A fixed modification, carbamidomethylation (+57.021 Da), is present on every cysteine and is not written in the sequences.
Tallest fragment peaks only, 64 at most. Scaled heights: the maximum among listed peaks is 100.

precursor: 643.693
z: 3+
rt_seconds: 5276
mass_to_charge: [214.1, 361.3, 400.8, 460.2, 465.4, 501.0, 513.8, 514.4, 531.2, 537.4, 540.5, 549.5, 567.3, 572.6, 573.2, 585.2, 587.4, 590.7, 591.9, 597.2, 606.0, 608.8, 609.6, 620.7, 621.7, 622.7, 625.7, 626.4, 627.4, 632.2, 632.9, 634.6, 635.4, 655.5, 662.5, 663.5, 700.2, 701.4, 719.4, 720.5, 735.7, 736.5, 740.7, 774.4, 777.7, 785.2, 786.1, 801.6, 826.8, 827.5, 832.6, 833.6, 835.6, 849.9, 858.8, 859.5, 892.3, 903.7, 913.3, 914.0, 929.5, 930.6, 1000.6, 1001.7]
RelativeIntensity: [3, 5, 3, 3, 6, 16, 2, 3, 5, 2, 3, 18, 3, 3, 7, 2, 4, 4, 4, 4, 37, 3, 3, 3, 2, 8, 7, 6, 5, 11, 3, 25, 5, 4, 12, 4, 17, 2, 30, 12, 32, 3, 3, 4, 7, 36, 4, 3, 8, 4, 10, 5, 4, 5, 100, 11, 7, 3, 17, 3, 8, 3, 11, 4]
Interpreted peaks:
662.5,y6
719.4,y7
832.6,y8
903.7,y9
1000.6,y10
501.0,y10^2+
700.2,y13^2+
735.7,y14^2+
785.2,y15^2+
858.8,y16^2+
214.1,b2
361.3,b3
531.2,b5
400.8,b7^2+
929.5,b8
513.8,b9^2+
549.5,b10^2+
606.0,b11^2+
835.6,b16^2+
626.4,b6-H2O
634.6,b12^2+ or y12-H2O^2+
663.5,y6 M+1
720.5,y7 M+1
833.6,y8 M+1
930.6,b8 M+1
1001.7,y10 M+1
Candidates:
1) NVM[Oxidation]VALREPALGPTFGIK - 0.99
PTMs: oxidation on M3; Formula: C87H145N23O24S; Intensity explained: 69%; From protein: Formate--tetrahydrofolate ligase (fhs, A6QHR5); Organism: Staphylococcus aureus

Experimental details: The sample is from Staphylococcus aureus subsp. aureus str. Newman. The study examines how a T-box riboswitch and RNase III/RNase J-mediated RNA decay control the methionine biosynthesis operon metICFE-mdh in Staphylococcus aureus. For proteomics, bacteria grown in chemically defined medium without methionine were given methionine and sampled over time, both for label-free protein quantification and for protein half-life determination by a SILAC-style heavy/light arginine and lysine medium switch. Conditions of this sample: strain: Newman; material: cells; medium: chemically defined medium without methionine; treatment: methionine addition after methionine deprivation; dose: 10 mM methionine; time: 60 min after methionine addition; method: Orbitrap Elite, label-free. Cleavage enzyme: trypsin. The technique used to fragment the peptides was CID. Low-resolution MS/MS; allow 0.5 m/z on fragment masses.